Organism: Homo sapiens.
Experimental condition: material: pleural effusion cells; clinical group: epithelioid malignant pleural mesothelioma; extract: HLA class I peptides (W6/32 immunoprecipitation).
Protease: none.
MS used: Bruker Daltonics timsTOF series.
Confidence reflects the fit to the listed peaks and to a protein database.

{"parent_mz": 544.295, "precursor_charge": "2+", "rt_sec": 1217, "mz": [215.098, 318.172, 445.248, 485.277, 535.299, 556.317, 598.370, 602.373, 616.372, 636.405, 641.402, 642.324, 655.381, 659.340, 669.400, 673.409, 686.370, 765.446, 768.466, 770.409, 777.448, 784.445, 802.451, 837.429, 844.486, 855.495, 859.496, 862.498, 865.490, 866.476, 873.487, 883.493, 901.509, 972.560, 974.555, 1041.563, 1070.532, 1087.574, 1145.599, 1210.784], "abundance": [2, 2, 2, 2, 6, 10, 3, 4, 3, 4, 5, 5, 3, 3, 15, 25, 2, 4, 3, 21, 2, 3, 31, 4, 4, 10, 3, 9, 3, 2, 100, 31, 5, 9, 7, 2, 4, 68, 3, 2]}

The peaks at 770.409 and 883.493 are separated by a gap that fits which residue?
The gap equals 113.084 and corresponds to leucine or isoleucine (L/I), which has a residue mass of 113.084.

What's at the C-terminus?
Tryptophan [W].

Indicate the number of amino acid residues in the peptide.
Residues: 9.

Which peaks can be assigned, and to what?
602.373 is y4, 673.409 is y5, 802.451 is y6, 873.487 is y7, 972.560 is y8, 215.098 is b2, 770.409 is b7, 883.493 is b8, 784.445 is y6-H2O, 865.490 is b8-H2O, 855.495 is a8, 1087.574 is precursor, 485.277 is internal EARK

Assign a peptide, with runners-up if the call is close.
DVAEARKIW (0.99)

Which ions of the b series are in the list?
b2, b7 and b8.

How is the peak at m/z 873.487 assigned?
Identity of m/z 873.487: y7 - the last 7 residues (AEARKIW), charge 1+.

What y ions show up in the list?
y4, y5, y6, y7 and y8.

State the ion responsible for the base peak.
m/z: 873.487 | Ion: y7 | Description: the last 7 residues (AEARKIW), charge 1+